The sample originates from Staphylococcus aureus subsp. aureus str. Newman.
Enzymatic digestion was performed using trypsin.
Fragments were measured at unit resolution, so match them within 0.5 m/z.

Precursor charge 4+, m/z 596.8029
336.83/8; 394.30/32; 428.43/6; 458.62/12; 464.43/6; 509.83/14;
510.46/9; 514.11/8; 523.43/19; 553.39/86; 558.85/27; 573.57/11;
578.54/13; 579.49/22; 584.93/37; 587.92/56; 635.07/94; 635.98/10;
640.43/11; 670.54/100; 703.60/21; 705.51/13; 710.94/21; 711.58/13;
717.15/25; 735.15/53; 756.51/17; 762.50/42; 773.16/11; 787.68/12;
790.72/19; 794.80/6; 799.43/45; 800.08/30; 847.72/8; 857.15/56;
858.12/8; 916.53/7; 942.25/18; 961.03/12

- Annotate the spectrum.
  464.43 (y3+ +LR[Label:13C(6)15N(4)]R[Label:13C(6)15N(4)]) | 579.49 (y4+ +D) | 428.43 (y6++ +YL) | 509.83 (y7++ +Y) | 553.39 (y8++ +S) | 635.07 (y9++ +Y) | 670.54 (y10++ +A) | 735.15 (y11++ +E) | 799.43 (y12++ +E) | 857.15 (y13++ +D) | 942.25 (y15++ +GL) | 717.15 (y17+++ +EH) | 762.50 (y18+++ +K[Label:13C(6)15N(2)]) | 336.83 (b6++) | 394.30 (b7++ +D) | 916.53 (b8+ +E) | 523.43 (b9++ +E) | 558.85 (b10++ +A) | 640.43 (b11++ +Y) | 961.03 (b16++) | 756.51 (b13-H2O++ or y18-H2O+++)

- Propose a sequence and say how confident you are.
  VK[Label:13C(6)15N(2)]EHGLDEEAYSYYLDLR[Label:13C(6)15N(4)]R[Label:13C(6)15N(4)] (confidence 99%)

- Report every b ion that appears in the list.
  b6, b7, b8, b9, b10, b11 and b16.

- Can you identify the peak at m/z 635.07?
  That peak, m/z 635.07, is y9++: the last 9 residues (YSYYLDLRR), charge 2+.

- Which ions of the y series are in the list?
  y3, y4, y6, y7, y8, y9, y10, y11, y12, y13, y15, y17 and y18.

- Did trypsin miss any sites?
  None present.